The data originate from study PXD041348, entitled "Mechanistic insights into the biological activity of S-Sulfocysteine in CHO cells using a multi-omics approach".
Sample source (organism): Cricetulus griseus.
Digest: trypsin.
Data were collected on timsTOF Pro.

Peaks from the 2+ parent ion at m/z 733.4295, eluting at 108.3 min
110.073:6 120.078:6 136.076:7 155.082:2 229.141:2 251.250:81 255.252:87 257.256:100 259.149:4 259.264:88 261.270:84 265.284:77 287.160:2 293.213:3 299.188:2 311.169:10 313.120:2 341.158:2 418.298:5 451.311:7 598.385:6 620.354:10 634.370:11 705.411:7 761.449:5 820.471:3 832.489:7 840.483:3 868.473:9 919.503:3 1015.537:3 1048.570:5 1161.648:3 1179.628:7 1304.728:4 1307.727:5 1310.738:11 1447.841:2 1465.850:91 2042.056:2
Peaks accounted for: 451.311 is y1, 598.385 is y2, 761.449 is y3, 832.489 is y4, 1048.570 is y6, 418.298 is b1, 634.370 is b3, 705.411 is b4, 868.473 is b5, 1015.537 is b6, 1465.850 is parent, 120.078 is imm F, 136.076 is imm Y
Putative IDs:
  [TMTpro]-LTDAYFK[TMTpro]	very likely
Mods: a TMTpro tag on the N-terminus and a TMTpro tag on K7 | Mass error: -2.0 ppm | Matched intensity: 22% | Neutral mass: 1464.844 Da | Order not shown by the fragments: T2-D3